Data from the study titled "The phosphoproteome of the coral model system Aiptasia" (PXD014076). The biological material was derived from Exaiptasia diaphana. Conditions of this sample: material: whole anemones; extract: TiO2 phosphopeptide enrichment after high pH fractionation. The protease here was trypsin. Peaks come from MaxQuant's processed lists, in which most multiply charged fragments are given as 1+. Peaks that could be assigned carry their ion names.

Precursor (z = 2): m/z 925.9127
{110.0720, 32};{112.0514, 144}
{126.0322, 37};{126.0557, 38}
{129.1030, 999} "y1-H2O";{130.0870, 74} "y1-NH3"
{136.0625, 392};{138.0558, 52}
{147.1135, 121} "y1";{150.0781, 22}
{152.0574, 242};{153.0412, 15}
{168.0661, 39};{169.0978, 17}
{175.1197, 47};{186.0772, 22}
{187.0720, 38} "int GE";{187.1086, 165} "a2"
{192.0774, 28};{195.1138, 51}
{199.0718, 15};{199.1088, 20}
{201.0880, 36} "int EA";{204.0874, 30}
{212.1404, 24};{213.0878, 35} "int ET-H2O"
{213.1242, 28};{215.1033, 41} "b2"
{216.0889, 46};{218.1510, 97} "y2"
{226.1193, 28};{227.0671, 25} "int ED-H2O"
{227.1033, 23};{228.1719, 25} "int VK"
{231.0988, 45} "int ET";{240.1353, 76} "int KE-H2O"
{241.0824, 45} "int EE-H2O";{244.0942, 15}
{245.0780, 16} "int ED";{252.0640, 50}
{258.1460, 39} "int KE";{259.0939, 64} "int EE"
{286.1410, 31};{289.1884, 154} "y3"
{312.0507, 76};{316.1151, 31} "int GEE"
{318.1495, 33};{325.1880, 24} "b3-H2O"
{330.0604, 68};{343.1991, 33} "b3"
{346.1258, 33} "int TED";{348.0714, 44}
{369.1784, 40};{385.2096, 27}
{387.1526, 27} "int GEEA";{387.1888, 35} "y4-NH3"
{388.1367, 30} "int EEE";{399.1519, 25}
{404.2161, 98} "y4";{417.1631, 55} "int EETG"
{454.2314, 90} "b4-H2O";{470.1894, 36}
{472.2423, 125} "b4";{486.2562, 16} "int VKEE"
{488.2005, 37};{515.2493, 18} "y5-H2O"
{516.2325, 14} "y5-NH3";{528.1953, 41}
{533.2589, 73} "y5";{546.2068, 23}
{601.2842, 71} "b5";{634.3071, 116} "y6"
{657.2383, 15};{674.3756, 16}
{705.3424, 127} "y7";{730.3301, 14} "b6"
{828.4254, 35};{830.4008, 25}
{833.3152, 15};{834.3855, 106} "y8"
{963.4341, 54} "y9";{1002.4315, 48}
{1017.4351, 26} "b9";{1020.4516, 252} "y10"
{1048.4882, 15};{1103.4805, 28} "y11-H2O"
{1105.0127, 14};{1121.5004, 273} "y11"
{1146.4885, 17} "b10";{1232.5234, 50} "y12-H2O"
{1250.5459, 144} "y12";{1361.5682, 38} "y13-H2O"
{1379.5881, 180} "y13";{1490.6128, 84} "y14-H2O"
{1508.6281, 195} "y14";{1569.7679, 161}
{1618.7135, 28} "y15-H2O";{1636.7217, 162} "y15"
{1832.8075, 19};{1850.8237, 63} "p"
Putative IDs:
1. DVKEEETGEEATEDAAK | 0.99
Modifications: none
Intensity explained: 68%
Backbone bonds with an ion: 15 of 16
Protein match: Protein disulfide-isomerase (A0A913X8F3)
Location: 500-516
Observed mass: 1849.811 Da
Specificity: one end was not made by the enzyme
Order taken from the database: D1-V2